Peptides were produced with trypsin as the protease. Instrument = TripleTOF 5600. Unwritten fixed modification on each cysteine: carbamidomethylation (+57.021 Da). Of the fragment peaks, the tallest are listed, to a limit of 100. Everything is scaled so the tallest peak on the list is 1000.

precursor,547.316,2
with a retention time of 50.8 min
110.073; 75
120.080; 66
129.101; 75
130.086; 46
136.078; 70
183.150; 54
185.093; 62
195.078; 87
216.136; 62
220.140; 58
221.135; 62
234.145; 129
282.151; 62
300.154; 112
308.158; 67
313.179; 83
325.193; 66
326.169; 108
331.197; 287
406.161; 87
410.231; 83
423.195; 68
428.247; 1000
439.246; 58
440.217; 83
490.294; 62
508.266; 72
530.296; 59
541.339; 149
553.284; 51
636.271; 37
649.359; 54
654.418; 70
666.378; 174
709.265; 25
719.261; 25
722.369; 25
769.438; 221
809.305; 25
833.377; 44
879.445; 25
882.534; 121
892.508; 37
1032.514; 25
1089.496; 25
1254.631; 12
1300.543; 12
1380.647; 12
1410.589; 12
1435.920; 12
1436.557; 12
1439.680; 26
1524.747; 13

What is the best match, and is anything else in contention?
NPLDLLPPSK
Chance of being right: 99%

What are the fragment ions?
129.101  y1-H2O
130.086  y1-NH3
185.093  int. PS
195.078  b2-NH3
216.136  y2-H2O
234.145  y2
308.158  b3-NH3
325.193  b3
326.169  int. PLD
331.197  y3
423.195  b4-NH3
428.247  y4
440.217  b4
490.294  y9++
541.339  y5
649.359  b6-NH3
654.418  y6
666.378  b6
769.438  y7
882.534  y8

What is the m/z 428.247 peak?
Peak at m/z 428.247, assigned y4: the last 4 residues (PPSK), charge 1+.

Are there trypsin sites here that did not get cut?
Zero.

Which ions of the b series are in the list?
b3, b4 and b6.